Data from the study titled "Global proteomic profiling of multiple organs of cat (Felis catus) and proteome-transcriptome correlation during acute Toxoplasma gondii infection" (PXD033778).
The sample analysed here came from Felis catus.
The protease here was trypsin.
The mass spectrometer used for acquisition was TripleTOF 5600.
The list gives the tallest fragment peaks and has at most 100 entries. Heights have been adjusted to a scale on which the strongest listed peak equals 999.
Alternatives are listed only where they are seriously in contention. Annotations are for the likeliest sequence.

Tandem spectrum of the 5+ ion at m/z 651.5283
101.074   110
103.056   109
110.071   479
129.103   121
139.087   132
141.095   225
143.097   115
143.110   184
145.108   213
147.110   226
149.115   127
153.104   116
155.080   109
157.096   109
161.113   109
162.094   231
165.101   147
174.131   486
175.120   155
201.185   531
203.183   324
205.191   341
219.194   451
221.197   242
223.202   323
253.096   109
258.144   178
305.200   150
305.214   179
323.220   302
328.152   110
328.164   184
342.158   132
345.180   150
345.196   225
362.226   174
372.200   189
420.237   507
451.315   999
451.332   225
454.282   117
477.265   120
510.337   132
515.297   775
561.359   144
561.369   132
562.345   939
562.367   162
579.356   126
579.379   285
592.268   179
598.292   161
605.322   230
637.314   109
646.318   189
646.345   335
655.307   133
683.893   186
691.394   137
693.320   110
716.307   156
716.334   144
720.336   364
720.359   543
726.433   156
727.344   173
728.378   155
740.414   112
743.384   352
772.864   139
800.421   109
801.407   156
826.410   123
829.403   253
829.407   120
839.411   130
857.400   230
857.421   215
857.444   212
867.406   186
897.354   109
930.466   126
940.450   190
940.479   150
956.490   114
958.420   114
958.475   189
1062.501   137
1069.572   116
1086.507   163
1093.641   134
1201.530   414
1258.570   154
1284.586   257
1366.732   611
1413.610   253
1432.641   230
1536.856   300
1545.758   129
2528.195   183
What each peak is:
  451.32 y1 +K(itraq8)
  579.38 y2 +Q
  726.43 y3 +F
  420.24 b1 +(itraq8)-D
  477.27 b2 +G
  605.32 b3 +Q
  720.34 b4 +D
  857.40 b5 +H
  1086.51 b7 +TQ
  1201.53 b8 +D
  716.31 b10(2+) +TE
  772.86 b11(2+) +L
  2528.20 b21
  561.36 y2-H2O
  562.35 y2-NH3
  839.41 b5-H2O
  940.45 b6-H2O
  592.27 b8-H2O(2+)
  1284.59 b9-H2O
  1413.61 b10-H2O
  829.41 a5
  110.07 immonium H
Best match: (itraq8)-DGQDHTQDTELVETRPAGDGTFQK(itraq8)
ID confidence: 99%
Mods: an iTRAQ 8-plex tag on the N-terminus and an iTRAQ 8-plex tag on K24
Chemical formula: C123[13C]14H217N39[15N]2O50
Monoisotopic mass: 3252.6108 Da
Mass error: -1.8 ppm
Bond coverage: 12 of 23
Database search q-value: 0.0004
Order not shown by the fragments: T6-Q7, T9-E10, V12-T21